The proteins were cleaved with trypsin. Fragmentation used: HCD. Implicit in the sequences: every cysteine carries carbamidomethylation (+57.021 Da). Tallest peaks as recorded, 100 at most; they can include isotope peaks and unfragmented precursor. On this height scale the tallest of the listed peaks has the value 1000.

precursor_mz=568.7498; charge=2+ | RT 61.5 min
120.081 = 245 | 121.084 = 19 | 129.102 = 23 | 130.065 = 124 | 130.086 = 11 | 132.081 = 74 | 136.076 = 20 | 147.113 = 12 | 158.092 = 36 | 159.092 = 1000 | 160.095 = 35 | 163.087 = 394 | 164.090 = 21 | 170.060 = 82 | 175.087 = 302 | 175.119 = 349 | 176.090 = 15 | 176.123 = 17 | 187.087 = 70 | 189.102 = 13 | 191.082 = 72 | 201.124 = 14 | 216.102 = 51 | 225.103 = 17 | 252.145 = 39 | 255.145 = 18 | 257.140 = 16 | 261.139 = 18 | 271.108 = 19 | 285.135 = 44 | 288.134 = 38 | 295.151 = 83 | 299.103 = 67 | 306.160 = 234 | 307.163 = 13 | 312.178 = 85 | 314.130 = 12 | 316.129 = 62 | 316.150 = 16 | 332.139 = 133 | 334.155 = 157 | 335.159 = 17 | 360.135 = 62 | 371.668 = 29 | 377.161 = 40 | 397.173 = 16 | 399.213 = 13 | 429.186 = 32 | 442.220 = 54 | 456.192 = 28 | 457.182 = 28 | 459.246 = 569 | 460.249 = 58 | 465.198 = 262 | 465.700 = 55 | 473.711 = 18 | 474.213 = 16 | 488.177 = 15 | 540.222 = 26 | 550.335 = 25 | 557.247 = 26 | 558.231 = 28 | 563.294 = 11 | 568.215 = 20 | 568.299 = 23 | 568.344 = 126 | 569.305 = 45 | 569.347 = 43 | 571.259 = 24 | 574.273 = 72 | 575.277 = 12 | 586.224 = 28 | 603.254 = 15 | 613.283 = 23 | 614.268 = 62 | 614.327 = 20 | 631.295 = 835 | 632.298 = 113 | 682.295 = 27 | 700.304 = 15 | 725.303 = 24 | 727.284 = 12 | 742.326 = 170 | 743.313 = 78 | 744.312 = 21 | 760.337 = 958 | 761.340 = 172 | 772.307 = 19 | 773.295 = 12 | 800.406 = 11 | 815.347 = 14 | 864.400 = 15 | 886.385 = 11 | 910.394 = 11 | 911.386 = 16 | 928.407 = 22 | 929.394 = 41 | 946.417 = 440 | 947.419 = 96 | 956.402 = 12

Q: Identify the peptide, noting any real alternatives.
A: (+43.01)-FWEGDFHR
Posterior probability: 99%

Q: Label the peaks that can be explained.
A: 120.08 [immonium F], 121.08 [immonium F isotope], 158.09 [y1-NH3], 159.09 [immonium W], 160.10 [immonium W isotope], 163.09 [a1], 164.09 [a1 isotope], 175.12 [y1], 176.12 [y1 isotope], 191.08 [b1], 257.14 [int FH-CO], 285.14 [int FH], 288.13 [int WE-CO], 295.15 [y2-NH3], 312.18 [y2], 316.13 [int WE], 316.15 [y5^2+], 371.67 [y6-H2O^2+], 377.16 [b2], 442.22 [y3-NH3], 457.18 [int GDFH], 459.25 [y3], 460.25 [y3 isotope], 465.20 [y7-NH3^2+], 465.70 [y7-NH3^2+ isotope], 473.71 [y7^2+], 474.21 [y7^2+ isotope], 488.18 [int WEGD], 557.25 [y4-NH3], 574.27 [y4], 575.28 [y4 isotope], 613.28 [y5-H2O], 614.27 [y5-NH3], 631.30 [y5], 632.30 [y5 isotope], 742.33 [y6-H2O], 743.31 [y6-NH3], 744.31 [y6-NH3 isotope], 760.34 [y6], 761.34 [y6 isotope], 928.41 [y7-H2O], 929.39 [y7-NH3], 946.42 [y7], 947.42 [y7 isotope]